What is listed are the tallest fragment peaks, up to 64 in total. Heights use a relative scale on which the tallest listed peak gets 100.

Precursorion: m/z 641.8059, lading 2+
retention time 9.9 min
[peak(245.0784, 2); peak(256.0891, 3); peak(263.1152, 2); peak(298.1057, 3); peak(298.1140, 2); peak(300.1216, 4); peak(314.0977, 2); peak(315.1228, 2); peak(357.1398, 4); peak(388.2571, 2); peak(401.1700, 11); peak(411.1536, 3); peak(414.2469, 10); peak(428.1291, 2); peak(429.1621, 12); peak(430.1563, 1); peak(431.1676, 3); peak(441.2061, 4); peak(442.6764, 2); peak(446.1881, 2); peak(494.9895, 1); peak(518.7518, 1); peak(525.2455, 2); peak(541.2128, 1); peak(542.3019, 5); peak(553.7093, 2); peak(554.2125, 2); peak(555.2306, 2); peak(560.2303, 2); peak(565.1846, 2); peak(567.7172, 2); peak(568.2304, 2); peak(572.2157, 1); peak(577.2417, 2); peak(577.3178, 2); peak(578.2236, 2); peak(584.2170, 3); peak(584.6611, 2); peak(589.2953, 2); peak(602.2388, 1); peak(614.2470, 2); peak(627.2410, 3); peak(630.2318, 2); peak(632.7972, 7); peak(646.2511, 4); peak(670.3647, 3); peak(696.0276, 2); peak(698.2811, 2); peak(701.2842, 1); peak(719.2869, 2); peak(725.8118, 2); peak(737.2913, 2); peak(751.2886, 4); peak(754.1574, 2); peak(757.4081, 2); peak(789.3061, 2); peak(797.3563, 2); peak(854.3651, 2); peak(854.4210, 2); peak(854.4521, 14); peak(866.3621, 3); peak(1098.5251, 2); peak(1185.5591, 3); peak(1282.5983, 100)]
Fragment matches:
b3 300.1216
a4 401.1700
b4-H2O 411.1536
y4 414.2469
b4 429.1621
y5 542.3019
p-H2O²⁺ 632.7972
y6 670.3647
y7 757.4081
y8 854.4521
y10 1098.5251
y11 1185.5591
Assignment: PSDEPSQQPAAR [99%]
Modifications: none
Elemental formula: C52H83N17O21
Calculated monoisotopic mass: 1281.5949 Da
Cleavages seen: 8 of 11
Taxon: Caulobacter vibrioides

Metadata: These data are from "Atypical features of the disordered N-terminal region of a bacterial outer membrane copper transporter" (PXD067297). Organism: Caulobacter vibrioides NA1000. Sample conditions: strain: NA1000; medium: PYE. Protease for the digest: trypsin. The measurements were made on timsTOF Pro.